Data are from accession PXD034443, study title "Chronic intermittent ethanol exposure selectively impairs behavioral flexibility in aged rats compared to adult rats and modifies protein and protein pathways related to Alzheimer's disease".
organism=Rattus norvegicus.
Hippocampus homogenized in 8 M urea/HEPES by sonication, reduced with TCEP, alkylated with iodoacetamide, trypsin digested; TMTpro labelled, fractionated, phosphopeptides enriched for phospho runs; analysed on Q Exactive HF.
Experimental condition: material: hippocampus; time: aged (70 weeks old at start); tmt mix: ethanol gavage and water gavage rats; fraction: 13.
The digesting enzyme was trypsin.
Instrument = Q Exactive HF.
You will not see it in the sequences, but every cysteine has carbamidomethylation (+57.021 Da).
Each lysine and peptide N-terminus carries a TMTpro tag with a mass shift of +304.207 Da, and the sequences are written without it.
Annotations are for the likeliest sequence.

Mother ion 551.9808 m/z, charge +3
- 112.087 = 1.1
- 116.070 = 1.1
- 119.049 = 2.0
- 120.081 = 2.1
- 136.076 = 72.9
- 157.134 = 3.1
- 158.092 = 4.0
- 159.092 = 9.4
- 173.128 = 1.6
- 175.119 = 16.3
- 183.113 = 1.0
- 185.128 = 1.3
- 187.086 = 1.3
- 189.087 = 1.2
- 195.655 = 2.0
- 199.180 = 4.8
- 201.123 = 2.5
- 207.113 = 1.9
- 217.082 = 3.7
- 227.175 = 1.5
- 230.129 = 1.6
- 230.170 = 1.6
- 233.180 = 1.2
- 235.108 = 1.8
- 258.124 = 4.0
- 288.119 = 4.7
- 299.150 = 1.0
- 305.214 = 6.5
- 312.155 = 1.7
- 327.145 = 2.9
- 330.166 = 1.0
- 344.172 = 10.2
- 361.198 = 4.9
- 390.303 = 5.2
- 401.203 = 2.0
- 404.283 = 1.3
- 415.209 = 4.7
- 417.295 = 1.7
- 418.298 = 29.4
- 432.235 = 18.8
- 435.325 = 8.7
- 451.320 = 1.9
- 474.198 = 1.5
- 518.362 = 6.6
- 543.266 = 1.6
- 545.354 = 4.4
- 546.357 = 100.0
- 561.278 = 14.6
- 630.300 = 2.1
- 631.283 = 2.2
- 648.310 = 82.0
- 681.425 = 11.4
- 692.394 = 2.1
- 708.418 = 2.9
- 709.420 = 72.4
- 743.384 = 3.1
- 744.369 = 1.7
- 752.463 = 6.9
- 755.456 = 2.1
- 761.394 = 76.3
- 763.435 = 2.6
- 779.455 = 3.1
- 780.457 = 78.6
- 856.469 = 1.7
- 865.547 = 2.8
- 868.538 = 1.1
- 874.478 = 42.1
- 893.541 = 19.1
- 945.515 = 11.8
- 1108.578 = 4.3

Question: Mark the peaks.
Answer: b2 = 546.357, y5 = 648.310, b4 = 780.457, y6 = 761.394, imm Y = 136.076, b3 = 709.420, y7 = 874.478, b1 = 418.298, b5 = 893.541, y3 = 432.235, y1 = 175.119, y4 = 561.278, y8 = 945.515, a3 = 681.425, y2-17 = 344.172, imm W = 159.092, a4 = 752.463, a2 = 518.362, whole tag = 305.214, a1 = 390.303, y2 = 361.198, internal II-28 = 199.180, y3-17 = 415.209, internal SEA = 288.119, y9 = 1108.578, internal AW = 258.124, y1-17 = 158.092, internal SE = 217.082, y6-18 = 743.384, internal AI-28 = 157.134, a5 = 865.547, b4-17 = 763.435, internal IS = 201.123, y5-17 = 631.283, b3-17 = 692.394, y5-18 = 630.300, internal ISEA = 401.203, internal YA-28 = 207.113, internal YA = 235.108, internal ISE-18 = 312.155, y7-18 = 856.469, y6-17 = 744.369, internal IS-28 = 173.128, internal AW-28 = 230.129, y4-18 = 543.266, internal II = 227.175, internal SEAW = 474.198, internal AI = 185.128, internal SE-28 = 189.087, imm R-17 = 112.087, internal ISE = 330.166, internal IS-18 = 183.113

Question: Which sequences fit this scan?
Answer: {"LQYAIISEAWR": "99%"}

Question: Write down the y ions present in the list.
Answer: y1, y2, y3, y4, y5, y6, y7, y8 and y9.

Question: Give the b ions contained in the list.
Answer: b1, b2, b3, b4 and b5.